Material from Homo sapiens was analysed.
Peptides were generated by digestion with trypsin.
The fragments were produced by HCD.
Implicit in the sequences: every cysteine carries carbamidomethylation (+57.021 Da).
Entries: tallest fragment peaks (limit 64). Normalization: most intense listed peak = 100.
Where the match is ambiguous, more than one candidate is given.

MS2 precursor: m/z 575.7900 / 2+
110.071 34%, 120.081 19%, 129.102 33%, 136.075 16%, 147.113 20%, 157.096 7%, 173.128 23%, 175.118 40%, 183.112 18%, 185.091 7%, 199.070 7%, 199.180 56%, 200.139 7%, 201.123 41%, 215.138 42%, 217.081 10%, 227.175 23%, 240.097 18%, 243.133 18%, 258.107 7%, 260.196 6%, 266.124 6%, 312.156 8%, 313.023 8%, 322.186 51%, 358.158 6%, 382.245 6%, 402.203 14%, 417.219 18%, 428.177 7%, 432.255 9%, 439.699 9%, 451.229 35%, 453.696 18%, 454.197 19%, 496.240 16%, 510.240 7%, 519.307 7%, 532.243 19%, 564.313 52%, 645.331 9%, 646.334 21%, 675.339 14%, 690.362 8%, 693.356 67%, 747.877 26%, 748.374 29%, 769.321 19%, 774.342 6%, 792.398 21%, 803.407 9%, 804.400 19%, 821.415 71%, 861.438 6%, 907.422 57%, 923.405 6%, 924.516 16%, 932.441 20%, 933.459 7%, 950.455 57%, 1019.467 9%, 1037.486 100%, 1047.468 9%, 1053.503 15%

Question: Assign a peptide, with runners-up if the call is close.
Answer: {"LSEQELQ[Deamidated]FR": "99%"}

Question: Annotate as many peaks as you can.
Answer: imm F at 120.08 | a2 at 173.13 | y1 at 175.12 | b2-H2O at 183.11 | internal SE-H2O at 199.07 | b2 at 201.12 | internal EL-CO at 215.14 | internal SE at 217.08 | internal EQ-H2O at 240.10 | internal EL at 243.13 | internal EQ at 258.11 | b3-H2O at 312.16 | y2 at 322.19 | y6-H2O^2 at 402.20 | y3 at 451.23 | y8-H2O^2 at 510.24 | y4 at 564.31 | y5-H2O at 675.34 | y5 at 693.36 | y6-H2O at 803.41 | y6 at 821.42 | y7-H2O at 932.44 | y7 at 950.46 | y8-H2O at 1019.47 | y8 at 1037.49